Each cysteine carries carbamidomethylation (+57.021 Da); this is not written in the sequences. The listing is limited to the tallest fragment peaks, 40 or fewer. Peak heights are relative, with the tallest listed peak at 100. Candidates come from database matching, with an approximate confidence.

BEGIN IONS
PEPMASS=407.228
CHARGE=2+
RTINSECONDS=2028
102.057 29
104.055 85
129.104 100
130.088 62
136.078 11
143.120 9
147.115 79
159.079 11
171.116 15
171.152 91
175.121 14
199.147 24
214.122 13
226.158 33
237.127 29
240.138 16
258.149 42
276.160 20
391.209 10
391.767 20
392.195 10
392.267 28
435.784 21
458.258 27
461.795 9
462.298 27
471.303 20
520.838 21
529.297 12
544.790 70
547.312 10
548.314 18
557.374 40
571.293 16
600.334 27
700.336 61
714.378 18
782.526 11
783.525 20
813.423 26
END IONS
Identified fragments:
175.121 → y1
458.258 → y3
529.297 → y4
600.334 → y5
714.378 → y6
214.122 → b2
Suggested sequence: VNAAPWR [fairly confident, 90%]
Modified residues: none
Calculated mass: 812.4293 Da
Explained intensity: 9%
Cleavages seen: 5 of 6
Observed mass: 812.441 Da
Order taken from the database: P5-W6

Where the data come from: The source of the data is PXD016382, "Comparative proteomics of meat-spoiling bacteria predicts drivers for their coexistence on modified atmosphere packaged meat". Sample details: material: bacterial cells; medium: meat simulation medium; time: exponential growth phase. The protease here was trypsin. MS/MS on Q Exactive HF-X, fragmentation by HCD.